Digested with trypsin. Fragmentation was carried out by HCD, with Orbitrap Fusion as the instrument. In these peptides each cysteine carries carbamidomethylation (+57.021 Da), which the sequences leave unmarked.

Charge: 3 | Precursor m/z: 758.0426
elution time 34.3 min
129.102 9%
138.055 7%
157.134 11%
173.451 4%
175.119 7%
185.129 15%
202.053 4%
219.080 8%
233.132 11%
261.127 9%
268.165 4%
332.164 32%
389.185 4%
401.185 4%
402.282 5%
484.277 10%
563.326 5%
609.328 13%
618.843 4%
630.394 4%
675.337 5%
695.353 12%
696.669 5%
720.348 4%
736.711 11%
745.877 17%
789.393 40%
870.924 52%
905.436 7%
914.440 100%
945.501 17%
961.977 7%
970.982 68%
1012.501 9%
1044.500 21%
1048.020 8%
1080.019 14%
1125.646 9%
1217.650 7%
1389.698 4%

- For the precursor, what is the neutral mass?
  Multiplying (m/z − 1.00728) by 3 gives a neutral mass of 2271.106 Da.

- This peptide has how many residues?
  21 residues in total.

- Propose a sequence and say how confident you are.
  1. IAM(+15.99)LSYSTGDSGKGEEVEKVR, probability 99%

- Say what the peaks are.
  157.13 = a2+; 175.12 = y1+; 185.13 = b2+; 219.08 = int AM(+15.99); 233.13 = int M(+15.99)L-CO; 261.13 = int M(+15.99)L; 268.17 = b3-CH4SO+; 332.16 = b3+; 402.28 = y3+; 609.33 = y11++; 630.39 = y5+; 696.67 = y19+++; 720.35 = y20+++; 736.71 = precursor-CH4SO+++; 745.88 = y14++; 789.39 = y15++; 870.92 = y16++; 905.44 = y17-H2O++; 914.44 = y17++; 945.50 = y8+; 961.98 = y18-H2O++; 970.98 = y18++; 1012.50 = y19-CH4SO++; 1044.50 = y19++; 1048.02 = y20-CH4SO++; 1080.02 = y20++; 1217.65 = y11+; 1389.70 = y13+